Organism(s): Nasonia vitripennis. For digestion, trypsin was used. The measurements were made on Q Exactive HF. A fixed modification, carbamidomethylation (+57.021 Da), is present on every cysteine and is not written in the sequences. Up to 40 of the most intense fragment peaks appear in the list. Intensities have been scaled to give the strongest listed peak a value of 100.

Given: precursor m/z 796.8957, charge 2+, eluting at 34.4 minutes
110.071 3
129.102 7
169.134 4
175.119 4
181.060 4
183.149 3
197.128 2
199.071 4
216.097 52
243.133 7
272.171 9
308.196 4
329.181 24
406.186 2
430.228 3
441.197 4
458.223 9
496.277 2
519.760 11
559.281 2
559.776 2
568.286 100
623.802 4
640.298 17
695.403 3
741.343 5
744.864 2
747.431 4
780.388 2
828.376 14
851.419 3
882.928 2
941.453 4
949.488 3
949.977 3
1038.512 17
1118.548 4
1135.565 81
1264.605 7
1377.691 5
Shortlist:
1. SQLEPPISTPHCAR (confidence 0.99)
Chemical formula: C67H109N21O22S; Precursor mass error: -0.5 ppm; Explained intensity: 89%; Backbone bonds with an ion: 10 of 13; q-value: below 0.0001; Precursor neutral mass: 1591.777 Da; Order taken from the database: S1-Q2, P10-H11, C12-A13
Fragment ions:
110.071 3 imm. H
129.102 7 none
169.134 4 none
175.119 4 y_1
181.060 4 none
183.149 3 none
197.128 2 none
199.071 4 b_2-NH3
216.097 52 b_2
243.133 7 int LE
272.171 9 none
308.196 4 int PPI
329.181 24 b_3
406.186 2 y_3
430.228 3 a_4
441.197 4 b_4-NH3
458.223 9 b_4
496.277 2 int PPIST
519.760 11 y_9(2+)
559.281 2 y_10-H2O(2+)
559.776 2 y_10-NH3(2+)
568.286 100 y_10(2+)
623.802 4 y_11-H2O(2+)
640.298 17 y_5
695.403 3 none
741.343 5 y_6
744.864 2 y_13-NH3(2+)
747.431 4 none
780.388 2 none
828.376 14 y_7
851.419 3 none
882.928 2 none
941.453 4 y_8
949.488 3 none
949.977 3 none
1038.512 17 y_9
1118.548 4 y_10-NH3
1135.565 81 y_10
1264.605 7 y_11
1377.691 5 y_12